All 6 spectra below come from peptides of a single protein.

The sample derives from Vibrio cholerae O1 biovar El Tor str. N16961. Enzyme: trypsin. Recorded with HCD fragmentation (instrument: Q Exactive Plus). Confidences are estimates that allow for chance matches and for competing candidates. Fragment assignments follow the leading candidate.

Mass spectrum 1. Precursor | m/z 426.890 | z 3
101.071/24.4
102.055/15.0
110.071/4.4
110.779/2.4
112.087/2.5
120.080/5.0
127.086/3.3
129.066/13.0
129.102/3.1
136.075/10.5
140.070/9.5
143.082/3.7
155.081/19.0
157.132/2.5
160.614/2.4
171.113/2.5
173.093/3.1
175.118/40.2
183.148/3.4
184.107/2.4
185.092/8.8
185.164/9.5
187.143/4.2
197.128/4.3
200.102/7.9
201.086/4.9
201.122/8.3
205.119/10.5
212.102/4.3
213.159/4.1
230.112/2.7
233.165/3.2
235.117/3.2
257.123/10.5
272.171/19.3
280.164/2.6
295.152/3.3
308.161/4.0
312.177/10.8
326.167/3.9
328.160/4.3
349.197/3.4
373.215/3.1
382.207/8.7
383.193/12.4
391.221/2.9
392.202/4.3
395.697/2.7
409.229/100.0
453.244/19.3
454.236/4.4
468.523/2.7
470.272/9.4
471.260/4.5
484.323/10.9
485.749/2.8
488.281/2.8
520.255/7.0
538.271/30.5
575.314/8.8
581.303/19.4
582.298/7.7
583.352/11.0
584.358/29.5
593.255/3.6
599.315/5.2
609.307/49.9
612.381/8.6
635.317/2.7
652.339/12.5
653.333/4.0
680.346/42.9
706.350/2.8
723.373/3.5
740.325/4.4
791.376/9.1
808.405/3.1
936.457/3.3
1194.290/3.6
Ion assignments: 175.118 (y1) | 312.177 (y2) | 409.229 (y3) | 205.119 (y3^2) | 538.271 (y4) | 609.307 (y5) | 680.346 (y6) | 808.405 (y7) | 936.457 (y9) | 230.112 (b2) | 471.260 (b5) | 599.315 (b6) | 295.152 (y2-NH3) | 391.221 (y3-H2O) | 392.202 (y3-NH3) | 520.255 (y4-H2O) | 791.376 (y7-NH3) | 395.697 (y7-H2O^2) | 212.102 (b2-H2O) | 326.167 (b3-NH3) | 382.207 (b4-H2O) | 383.193 (b4-NH3) | 453.244 (b5-H2O) | 581.303 (b6-H2O) | 652.339 (b7-H2O) | 723.373 (b8-H2O) | 101.071 (a1) | 129.066 (int(GA)) | 143.082 (int(AA)) | 171.113 (int(LG)) | 173.093 (int(AE-CO)) | 200.102 (int(AQ)) | 201.086 (int(AE)) | 235.117 (int(PH)) | 257.123 (int(GAQ)) | 328.160 (int(GAQA)) | 102.055 (imm E) | 110.071 (imm H) | 112.087 (imm R-NH3)
Interpretation: QTLGAQAAEPHR [99%]

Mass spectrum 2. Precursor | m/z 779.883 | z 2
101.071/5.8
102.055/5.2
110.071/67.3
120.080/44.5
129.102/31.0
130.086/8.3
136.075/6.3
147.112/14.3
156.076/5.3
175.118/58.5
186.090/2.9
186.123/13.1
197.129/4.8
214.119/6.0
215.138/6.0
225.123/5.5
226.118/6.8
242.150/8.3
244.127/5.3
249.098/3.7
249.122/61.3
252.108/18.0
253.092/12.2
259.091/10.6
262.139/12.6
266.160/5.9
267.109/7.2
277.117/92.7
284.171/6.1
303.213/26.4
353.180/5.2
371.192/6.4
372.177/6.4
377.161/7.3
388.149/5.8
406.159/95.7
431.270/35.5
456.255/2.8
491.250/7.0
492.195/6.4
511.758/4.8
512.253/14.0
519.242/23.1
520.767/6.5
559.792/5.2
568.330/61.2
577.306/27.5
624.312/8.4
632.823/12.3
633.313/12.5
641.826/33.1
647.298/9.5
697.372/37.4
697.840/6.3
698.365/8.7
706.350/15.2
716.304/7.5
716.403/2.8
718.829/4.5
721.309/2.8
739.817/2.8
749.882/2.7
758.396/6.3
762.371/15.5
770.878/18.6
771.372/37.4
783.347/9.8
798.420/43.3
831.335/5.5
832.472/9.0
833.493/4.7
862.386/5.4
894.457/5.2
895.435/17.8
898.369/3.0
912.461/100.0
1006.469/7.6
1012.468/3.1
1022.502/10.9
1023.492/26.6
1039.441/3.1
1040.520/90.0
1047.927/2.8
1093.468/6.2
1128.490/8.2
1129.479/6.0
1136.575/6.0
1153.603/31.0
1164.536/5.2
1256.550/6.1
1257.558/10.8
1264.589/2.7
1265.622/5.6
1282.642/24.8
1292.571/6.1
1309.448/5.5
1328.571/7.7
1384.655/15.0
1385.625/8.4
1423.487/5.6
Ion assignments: 175.118 (y1) | 303.213 (y2) | 431.270 (y3) | 568.330 (y4) | 697.372 (y5) | 798.420 (y6) | 912.461 (y7) | 1040.520 (y8) | 520.767 (y8^2) | 1153.603 (y9) | 577.306 (y9^2) | 1282.642 (y10) | 641.826 (y10^2) | 706.350 (y11^2) | 277.117 (b2) | 406.159 (b3) | 519.242 (b4) | 647.298 (b5) | 862.386 (b7) | 1128.490 (b9) | 1256.550 (b10) | 1384.655 (b11) | 894.457 (y7-H2O) | 895.435 (y7-NH3) | 1022.502 (y8-H2O) | 1023.492 (y8-NH3) | 511.758 (y8-H2O^2) | 512.253 (y8-NH3^2) | 1136.575 (y9-NH3) | 1265.622 (y10-NH3) | 632.823 (y10-H2O^2) | 633.313 (y10-NH3^2) | 697.840 (y11-NH3^2) | 388.149 (b3-H2O) | 249.122 (a2) | 491.250 (a4) | 770.878 (prec-H2O^2) | 771.372 (prec-NH3^2) | 242.150 (int(LQ)) | 249.098 (int(EH-H2O)) | 259.091 (int(EE)) | 267.109 (int(EH)) | 353.180 (int(ELQ-H2O)) | 371.192 (int(ELQ)) | 372.177 (int(EEL)) | 101.071 (imm Q) | 102.055 (imm E) | 110.071 (imm H) | 120.080 (imm F)
Interpretation: FEELQNTEHQKR [99%]

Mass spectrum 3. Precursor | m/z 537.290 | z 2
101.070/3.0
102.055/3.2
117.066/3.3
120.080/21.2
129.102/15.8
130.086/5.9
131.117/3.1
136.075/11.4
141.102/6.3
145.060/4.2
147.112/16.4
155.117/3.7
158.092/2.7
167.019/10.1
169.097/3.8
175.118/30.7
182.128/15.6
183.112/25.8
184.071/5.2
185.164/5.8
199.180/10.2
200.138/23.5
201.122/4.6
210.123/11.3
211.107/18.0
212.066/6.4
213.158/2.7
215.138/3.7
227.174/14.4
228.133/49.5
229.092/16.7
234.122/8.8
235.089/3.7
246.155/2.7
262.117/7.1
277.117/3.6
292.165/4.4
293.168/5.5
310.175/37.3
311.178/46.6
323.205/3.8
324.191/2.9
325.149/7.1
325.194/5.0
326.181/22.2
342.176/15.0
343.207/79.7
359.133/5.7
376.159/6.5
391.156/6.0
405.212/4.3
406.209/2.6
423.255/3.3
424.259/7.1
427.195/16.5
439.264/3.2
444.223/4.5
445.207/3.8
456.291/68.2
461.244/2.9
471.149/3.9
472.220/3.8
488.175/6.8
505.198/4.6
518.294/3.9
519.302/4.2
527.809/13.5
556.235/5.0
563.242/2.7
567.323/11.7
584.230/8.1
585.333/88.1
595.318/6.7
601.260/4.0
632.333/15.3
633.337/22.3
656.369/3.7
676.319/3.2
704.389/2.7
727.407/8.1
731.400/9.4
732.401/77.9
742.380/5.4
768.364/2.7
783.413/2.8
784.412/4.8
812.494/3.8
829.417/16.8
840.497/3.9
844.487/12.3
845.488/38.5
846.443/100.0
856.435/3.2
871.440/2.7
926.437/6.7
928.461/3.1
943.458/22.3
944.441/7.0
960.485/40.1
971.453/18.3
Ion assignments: 175.118 (y1) | 246.155 (y2) | 343.207 (y3) | 456.291 (y4) | 585.333 (y5) | 293.168 (y5^2) | 732.401 (y6) | 846.443 (y7) | 960.485 (y8) | 228.133 (b2) | 342.176 (b3) | 158.092 (y1-NH3) | 325.194 (y3-H2O) | 326.181 (y3-NH3) | 439.264 (y4-NH3) | 567.323 (y5-H2O) | 829.417 (y7-NH3) | 943.458 (y8-NH3) | 210.123 (b2-H2O) | 211.107 (b2-NH3) | 325.149 (b3-NH3) | 472.220 (b4-NH3) | 601.260 (b5-NH3) | 200.138 (a2) | 141.102 (int(PA-CO)) | 169.097 (int(PA)) | 229.092 (int(NN)) | 234.122 (int(NF-CO)) | 262.117 (int(NF)) | 277.117 (int(FE)) | 376.159 (int(NNF)) | 391.156 (int(NFE)) | 505.198 (int(NNFE)) | 102.055 (imm E) | 120.080 (imm F)
Interpretation: INNFEIPAR [99%]

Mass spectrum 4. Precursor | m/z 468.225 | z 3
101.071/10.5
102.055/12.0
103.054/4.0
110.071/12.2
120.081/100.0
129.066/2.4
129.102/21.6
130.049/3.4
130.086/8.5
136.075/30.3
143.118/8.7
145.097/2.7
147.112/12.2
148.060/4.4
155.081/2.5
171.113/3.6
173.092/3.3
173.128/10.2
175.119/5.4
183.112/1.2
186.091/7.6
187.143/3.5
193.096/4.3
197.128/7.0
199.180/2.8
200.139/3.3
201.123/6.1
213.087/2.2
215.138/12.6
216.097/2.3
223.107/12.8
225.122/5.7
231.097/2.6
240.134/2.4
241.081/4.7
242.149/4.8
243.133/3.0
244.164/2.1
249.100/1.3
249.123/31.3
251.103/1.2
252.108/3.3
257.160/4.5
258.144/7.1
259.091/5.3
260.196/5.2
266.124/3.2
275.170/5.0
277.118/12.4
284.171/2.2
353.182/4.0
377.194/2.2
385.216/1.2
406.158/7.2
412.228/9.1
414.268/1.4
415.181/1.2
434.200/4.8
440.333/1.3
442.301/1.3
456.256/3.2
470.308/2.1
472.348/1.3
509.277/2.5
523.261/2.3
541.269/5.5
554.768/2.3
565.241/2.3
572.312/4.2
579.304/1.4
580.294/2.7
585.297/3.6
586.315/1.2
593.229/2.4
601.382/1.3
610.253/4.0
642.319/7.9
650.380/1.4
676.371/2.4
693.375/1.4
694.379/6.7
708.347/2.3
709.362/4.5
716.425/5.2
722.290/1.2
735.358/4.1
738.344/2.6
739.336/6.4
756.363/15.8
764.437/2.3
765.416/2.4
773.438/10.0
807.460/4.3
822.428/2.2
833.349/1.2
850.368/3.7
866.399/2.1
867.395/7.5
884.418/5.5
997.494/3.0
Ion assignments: 147.112 (y1) | 275.170 (y2) | 412.228 (y3) | 541.269 (y4) | 642.319 (y5) | 756.363 (y6) | 884.418 (y7) | 997.494 (y8) | 277.118 (b2) | 406.158 (b3) | 129.102 (y1-H2O) | 130.086 (y1-NH3) | 257.160 (y2-H2O) | 258.144 (y2-NH3) | 523.261 (y4-H2O) | 738.344 (y6-H2O) | 739.336 (y6-NH3) | 866.399 (y7-H2O) | 867.395 (y7-NH3) | 434.200 (y7-NH3^2) | 554.768 (y9-H2O^2) | 249.123 (a2) | 213.087 (int(TE-H2O)) | 215.138 (int(EL-CO)) | 216.097 (int(NT)) | 225.122 (int(EL-H2O)) | 231.097 (int(TE)) | 241.081 (int(EE-H2O)) | 242.149 (int(LQ)) | 243.133 (int(EL)) | 259.091 (int(EE)) | 266.124 (int(HQ)) | 101.071 (imm Q) | 102.055 (imm E) | 110.071 (imm H) | 120.081 (imm F)
Interpretation: FEELQNTEHQK [99%]

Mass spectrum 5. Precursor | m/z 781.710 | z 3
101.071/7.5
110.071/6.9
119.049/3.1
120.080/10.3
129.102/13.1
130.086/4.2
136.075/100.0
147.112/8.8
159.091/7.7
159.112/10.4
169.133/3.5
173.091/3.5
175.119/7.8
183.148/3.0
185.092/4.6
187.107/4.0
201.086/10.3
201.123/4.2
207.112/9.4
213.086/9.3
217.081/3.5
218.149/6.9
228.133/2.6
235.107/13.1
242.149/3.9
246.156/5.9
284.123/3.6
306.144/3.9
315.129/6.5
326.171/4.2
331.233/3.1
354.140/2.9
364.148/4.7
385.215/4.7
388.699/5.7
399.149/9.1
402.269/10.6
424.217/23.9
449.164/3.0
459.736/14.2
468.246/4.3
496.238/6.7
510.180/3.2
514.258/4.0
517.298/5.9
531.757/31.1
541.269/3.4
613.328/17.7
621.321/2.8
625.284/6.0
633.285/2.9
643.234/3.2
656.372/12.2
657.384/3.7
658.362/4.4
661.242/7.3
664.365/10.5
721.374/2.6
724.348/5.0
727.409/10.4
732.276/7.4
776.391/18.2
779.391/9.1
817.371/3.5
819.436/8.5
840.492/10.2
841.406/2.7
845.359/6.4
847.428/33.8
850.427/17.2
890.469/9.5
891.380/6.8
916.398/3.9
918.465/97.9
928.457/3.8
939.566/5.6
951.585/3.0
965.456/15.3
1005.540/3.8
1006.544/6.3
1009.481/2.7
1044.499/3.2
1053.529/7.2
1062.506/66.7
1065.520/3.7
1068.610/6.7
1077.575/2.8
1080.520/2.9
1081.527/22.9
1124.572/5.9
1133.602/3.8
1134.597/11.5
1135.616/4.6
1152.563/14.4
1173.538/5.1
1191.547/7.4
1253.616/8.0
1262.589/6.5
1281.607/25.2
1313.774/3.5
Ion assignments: 147.112 (y1) | 218.149 (y2) | 331.233 (y3) | 402.269 (y4) | 517.298 (y5) | 664.365 (y6) | 779.391 (y7) | 850.427 (y8) | 965.456 (y9) | 1062.506 (y10) | 531.757 (y10^2) | 1191.547 (y11) | 1262.589 (y12) | 385.215 (b3) | 514.258 (b4) | 613.328 (b5) | 776.391 (b6) | 388.699 (b6^2) | 847.428 (b7) | 424.217 (b7^2) | 918.465 (b8) | 459.736 (b8^2) | 1081.527 (b9) | 541.269 (b9^2) | 1152.563 (b10) | 1281.607 (b11) | 129.102 (y1-H2O) | 130.086 (y1-NH3) | 201.123 (y2-NH3) | 1044.499 (y10-H2O) | 1173.538 (y11-H2O) | 819.436 (a7) | 890.469 (a8) | 1053.529 (a9) | 1124.572 (a10) | 1253.616 (a11) | 173.091 (int(AE-CO)) | 185.092 (int(PD-CO)) | 201.086 (int(AE)) | 207.112 (int(YA-CO)) | 213.086 (int(PD)) | 235.107 (int(YA)) | 284.123 (int(PDA)) | 306.144 (int(YAA)) | 364.148 (int(YAE)) | 399.149 (int(PDAD)) | 449.164 (int(DADF)) | 661.242 (int(PDADFD)) | 120.080 (imm F) | 136.075 (imm Y)
Interpretation: RLDEVYAAYAEPDADFDALAK [99%]

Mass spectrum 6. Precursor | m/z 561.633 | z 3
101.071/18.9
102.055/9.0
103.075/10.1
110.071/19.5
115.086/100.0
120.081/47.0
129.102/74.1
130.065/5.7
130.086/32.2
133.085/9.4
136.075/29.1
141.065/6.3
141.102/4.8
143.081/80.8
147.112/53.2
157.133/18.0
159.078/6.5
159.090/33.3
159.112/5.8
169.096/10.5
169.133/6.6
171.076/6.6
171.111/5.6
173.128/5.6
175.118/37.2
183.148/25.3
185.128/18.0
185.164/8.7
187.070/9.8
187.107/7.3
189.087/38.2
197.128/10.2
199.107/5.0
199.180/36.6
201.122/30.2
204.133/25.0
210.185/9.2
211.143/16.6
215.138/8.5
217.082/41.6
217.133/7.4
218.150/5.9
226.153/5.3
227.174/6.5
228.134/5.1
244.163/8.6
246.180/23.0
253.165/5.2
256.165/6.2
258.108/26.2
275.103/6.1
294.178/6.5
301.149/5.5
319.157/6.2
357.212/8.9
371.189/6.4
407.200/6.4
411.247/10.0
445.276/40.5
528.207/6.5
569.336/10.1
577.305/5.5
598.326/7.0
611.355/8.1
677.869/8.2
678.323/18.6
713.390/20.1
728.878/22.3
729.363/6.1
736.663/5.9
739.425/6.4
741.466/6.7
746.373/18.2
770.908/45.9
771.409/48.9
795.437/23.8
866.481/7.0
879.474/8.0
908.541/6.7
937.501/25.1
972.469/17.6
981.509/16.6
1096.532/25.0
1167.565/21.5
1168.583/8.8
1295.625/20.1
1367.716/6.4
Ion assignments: 147.112 (y1) | 246.180 (y2) | 445.276 (y4) | 746.373 (y6) | 972.469 (y8) | 677.869 (y11^2) | 713.390 (y12^2) | 770.908 (y13^2) | 143.081 (b2) | 258.108 (b3) | 598.326 (b6) | 937.501 (b9) | 129.102 (y1-H2O) | 130.086 (y1-NH3) | 357.212 (y3-NH3) | 729.363 (y6-NH3) | 115.086 (a2) | 371.189 (int(ADAL)) | 528.207 (int(PEWD)) | 101.071 (imm Q) | 102.055 (imm E) | 159.090 (imm W) | 771.409 (y13^2 isotope)
Interpretation: AADALRLPEWDAQVK [99%]

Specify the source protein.
Energy-dependent translational throttle protein EttA (ettA, Q9KU31).

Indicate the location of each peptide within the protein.
RLDEVYAAYAEPDADFDALAK (103-123), AADALRLPEWDAQVK (147-161), FEELQNTEHQK (294-304), FEELQNTEHQKR (294-305), INNFEIPAR (417-425), QTLGAQAAEPHR (536-547).

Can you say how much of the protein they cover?
The peptides cover 69 of the 555 residues, i.e. 12%.